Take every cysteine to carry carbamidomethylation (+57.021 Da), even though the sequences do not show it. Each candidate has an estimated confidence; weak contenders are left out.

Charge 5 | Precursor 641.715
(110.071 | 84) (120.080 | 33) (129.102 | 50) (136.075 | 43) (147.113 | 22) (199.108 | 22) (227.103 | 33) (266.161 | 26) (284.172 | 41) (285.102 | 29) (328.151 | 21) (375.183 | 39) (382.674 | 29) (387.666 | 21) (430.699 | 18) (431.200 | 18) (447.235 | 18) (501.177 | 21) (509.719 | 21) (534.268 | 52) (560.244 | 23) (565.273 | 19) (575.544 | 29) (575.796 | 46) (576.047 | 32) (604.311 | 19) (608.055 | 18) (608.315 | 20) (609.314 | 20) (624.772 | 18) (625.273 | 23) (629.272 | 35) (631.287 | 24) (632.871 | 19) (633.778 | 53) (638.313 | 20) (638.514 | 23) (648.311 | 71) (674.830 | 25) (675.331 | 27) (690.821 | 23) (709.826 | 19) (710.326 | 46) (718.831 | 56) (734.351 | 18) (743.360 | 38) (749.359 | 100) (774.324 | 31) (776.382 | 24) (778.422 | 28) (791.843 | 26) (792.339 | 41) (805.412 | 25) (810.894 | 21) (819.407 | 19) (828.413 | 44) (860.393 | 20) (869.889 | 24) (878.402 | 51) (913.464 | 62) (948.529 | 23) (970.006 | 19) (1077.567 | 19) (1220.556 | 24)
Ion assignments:
* 147.113 = y1 +K
* 284.172 = y2 +H
* 447.235 = y3 +Y
* 534.268 = y4 +S
* 648.311 = y5 +N
* 749.359 = y6 +T
* 375.183 = y6++
* 878.402 = y7 +E
* 1220.556 = y11
* 674.830 = y12++ +K
* 743.360 = y13++ +H
* 828.413 = y15++ +AV
* 913.464 = y17++ +GI
* 609.314 = y17+++
* 970.006 = y18++ +I
* 285.102 = b2 +HM[Oxidation]
* 501.177 = b4 +SE
* 629.272 = b5 +K
* 792.339 = b6 +Y
* 509.719 = b8++ +PE
* 560.244 = b9++ +T
* 633.778 = b10++ +F
* 718.831 = b12++ +IG
* 810.894 = b14++ +IA
* 776.382 = b21+++
* 819.407 = b22+++ +E
* 129.102 = y1-H2O
* 266.161 = y2-H2O
* 631.287 = y5-NH3
* 860.393 = y7-H2O
* 430.699 = y7-H2O++
* 734.351 = y13-H2O++
* 565.273 = b5-CH4SO
* 774.324 = b6-H2O
* 387.666 = b6-H2O++
* 624.772 = b10-H2O++
* 709.826 = b12-H2O++
* 638.313 = prec-NH3^5
* 199.108 = int(PE-CO)
* 227.103 = int(PE)
* 328.151 = int(PET)
* 110.071 = immonium H
* 120.080 = immonium F
* 136.075 = immonium Y
* 431.200 = y7-H2O++ isotope
* 625.273 = b10-H2O++ isotope
* 638.514 = prec-NH3^5 isotope
* 675.331 = y12++ isotope
Rank 1: HM[Oxidation]SEKYPETFIGIAVHKGDGLETNSYHK - 99%
Molecular formula: C142H214N38O45S
Explained intensity: 79%
Backbone bonds with an ion: 21 of 27
Observed mass: 3203.539 Da
Order taken from the database: H1-M2, S3-E4, P7-E8, G18-L21

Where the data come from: Sample organism: Prevotella intermedia ATCC 25611 = DSM 20706. Sample conditions: strain: ATCC 25611; medium: brain-heart infusion and tryptic soy broth with hemin, vitamin K and cysteine; time: 24 h growth. Enzymatic digestion was performed using trypsin. The measurements were made on Orbitrap Fusion Lumos.